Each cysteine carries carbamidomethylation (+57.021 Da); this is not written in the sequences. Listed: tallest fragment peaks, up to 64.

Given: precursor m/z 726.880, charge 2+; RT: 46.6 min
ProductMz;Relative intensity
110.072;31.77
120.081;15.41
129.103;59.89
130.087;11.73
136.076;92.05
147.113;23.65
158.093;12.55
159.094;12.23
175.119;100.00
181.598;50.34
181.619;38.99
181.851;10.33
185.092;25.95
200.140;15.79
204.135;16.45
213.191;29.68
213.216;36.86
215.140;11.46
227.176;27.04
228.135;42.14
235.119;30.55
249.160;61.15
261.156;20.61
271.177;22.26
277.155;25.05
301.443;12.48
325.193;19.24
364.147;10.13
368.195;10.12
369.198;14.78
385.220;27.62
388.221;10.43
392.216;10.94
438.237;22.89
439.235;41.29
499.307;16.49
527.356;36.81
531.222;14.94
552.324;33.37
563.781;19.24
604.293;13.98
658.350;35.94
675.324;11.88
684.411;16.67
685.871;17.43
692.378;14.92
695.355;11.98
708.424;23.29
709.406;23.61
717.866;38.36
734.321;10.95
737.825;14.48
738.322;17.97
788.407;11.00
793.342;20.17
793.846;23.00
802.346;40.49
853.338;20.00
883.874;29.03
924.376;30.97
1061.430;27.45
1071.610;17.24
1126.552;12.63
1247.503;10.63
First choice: HPM(ox)GLIIALDDNK
Posterior probability: 0.99
PTMs: oxidation on M3 | Molecular formula: C63H105N17O20S | Calculated mass: 1451.7443 Da | From protein: Sucrase-isomaltase, intestinal (si, A0AC58HWA7) | Residues: 799-811 | Observed mass: 1451.745 Da | Stretches of unproven order: G4-I6, L9-D11
Fragment assignments:
  110.07 imm(H)
  129.10 y1-H2O
  130.09 y1-NH3
  147.11 y1
  235.12 b2
  261.16 y2
  364.15 b3-H2O
  604.29 y5
  658.35 y12²⁺
  675.32 y6
  788.41 y7
  1071.61 y10

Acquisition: Biological source: Danio rerio. Experimental condition: material: gastrointestinal tract. Protease used: trypsin. Mass spectrometer Q Exactive HF, fragmentation HCD.